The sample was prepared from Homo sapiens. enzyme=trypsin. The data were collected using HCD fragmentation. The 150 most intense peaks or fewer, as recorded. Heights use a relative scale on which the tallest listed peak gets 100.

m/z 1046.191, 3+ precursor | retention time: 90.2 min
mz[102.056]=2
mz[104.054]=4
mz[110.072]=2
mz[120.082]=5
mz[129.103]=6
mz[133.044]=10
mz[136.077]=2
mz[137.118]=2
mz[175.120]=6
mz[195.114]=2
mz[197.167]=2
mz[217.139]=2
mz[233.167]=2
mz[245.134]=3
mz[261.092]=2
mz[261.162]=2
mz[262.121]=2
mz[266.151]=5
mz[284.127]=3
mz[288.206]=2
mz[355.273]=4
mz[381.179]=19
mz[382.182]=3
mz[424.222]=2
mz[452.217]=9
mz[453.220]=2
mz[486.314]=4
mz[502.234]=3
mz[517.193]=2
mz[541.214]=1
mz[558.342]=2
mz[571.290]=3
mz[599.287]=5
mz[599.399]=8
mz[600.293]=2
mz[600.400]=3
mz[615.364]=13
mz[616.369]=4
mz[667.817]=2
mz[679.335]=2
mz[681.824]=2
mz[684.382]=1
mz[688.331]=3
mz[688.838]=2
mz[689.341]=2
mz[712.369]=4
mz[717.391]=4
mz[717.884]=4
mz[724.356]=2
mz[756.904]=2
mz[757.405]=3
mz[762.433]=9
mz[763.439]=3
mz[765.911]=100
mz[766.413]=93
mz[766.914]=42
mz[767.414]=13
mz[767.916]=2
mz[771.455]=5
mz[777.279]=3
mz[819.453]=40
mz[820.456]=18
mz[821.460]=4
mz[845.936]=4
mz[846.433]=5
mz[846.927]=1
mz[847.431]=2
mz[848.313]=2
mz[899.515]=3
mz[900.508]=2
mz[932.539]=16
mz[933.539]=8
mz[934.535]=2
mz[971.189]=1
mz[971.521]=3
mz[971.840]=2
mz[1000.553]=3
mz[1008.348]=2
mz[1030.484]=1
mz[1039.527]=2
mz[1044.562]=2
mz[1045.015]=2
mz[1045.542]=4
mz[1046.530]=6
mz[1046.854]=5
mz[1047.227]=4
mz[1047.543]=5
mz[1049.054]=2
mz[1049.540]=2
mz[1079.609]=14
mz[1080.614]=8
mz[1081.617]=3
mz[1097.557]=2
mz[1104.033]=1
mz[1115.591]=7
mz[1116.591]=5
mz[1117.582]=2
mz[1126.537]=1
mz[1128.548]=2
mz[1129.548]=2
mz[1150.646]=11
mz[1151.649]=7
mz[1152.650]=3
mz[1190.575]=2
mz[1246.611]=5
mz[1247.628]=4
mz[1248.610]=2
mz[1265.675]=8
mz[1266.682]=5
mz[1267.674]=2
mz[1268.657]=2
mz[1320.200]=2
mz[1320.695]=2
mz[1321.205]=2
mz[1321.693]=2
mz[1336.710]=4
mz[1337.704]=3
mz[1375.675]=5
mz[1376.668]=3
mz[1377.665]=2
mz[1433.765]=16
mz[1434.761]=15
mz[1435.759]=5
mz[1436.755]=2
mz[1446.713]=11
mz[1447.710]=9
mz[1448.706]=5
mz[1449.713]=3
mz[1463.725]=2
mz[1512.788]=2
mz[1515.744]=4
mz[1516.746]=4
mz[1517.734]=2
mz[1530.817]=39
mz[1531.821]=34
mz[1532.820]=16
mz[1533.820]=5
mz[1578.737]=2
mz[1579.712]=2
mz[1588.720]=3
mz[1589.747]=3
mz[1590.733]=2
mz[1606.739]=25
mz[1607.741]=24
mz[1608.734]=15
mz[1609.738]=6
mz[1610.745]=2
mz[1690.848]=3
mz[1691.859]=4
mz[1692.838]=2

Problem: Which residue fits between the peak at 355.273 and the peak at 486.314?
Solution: The gap amounts to 131.041; the matching residue is methionine (M) at residue mass 131.040.

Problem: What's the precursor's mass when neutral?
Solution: 3135.551 Da, i.e. (m/z − 1.00728) × 3.

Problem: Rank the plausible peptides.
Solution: KIIMIGDGATDMEAC[Carbamidomethyl]PPADAFIGFGGNVIR
Confidence in the match: 0.99

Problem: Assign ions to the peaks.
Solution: 175.120 (y1), 288.206 (y2), 558.342 (y5), 615.364 (y6), 762.433 (y7), 819.453 (y8), 932.539 (y9), 1079.609 (y10), 1150.646 (y11), 1265.675 (y12), 1336.710 (y13), 1433.765 (y14), 717.391 (y14++), 1530.817 (y15), 765.911 (y15++), 1690.848 (y16), 845.936 (y16++), 355.273 (b3), 486.314 (b4), 599.399 (b5), 771.455 (b7), 899.515 (b9), 1000.553 (b10), 1115.591 (b11), 1375.675 (b13), 688.331 (b13++), 1446.713 (b14), 1606.739 (b15), 756.904 (y15-H2O++), 757.405 (y15-NH3++), 679.335 (b13-H2O++), 1588.720 (b15-H2O), 1578.737 (a15), 195.114 (internal PP), 217.139 (internal IM-CO), 233.167 (internal FI-CO), 245.134 (internal IM), 261.092 (internal ME), 261.162 (internal FI), 262.121 (internal GFG), 266.151 (internal PPA), 284.127 (internal PAD), 381.179 (internal PPAD), 452.217 (internal PPADA), 502.234 (internal PADAF), 599.287 (internal PPADAF), 102.056 (immonium E), 104.054 (immonium M), 120.082 (immonium F), 133.044 (immonium C(cam)), 382.182 (internal PPAD M+1), 453.220 (internal PPADA M+1), 600.293 (internal PPADAF M+1), 600.400 (b5 M+1), 616.369 (y6 M+1), 688.838 (b13++ M+1), 689.341 (b13++ M+2), 763.439 (y7 M+1), 766.413 (y15++ M+1), 766.914 (y15++ M+2), 767.414 (y15++ M+3), 820.456 (y8 M+1), 821.460 (y8 M+2), 846.433 (y16++ M+1), 933.539 (y9 M+1), 934.535 (y9 M+2), 1080.614 (y10 M+1), 1081.617 (y10 M+2), 1116.591 (b11 M+1), 1151.649 (y11 M+1), 1152.650 (y11 M+2), 1266.682 (y12 M+1), 1337.704 (y13 M+1), 1376.668 (b13 M+1), 1377.665 (b13 M+2), 1434.761 (y14 M+1), 1435.759 (y14 M+2), 1436.755 (y14 M+3), 1447.710 (b14 M+1), 1448.706 (b14 M+2), 1449.713 (b14 M+3), 1531.821 (y15 M+1), 1532.820 (y15 M+2), 1533.820 (y15 M+3), 1607.741 (b15 M+1), 1608.734 (b15 M+2), 1609.738 (b15 M+3), 1691.859 (y16 M+1)

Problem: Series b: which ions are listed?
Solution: b3, b4, b5, b7, b9, b10, b11, b13, b14 and b15.

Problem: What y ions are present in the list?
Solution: y1, y2, y5, y6, y7, y8, y9, y10, y11, y12, y13, y14, y15 and y16.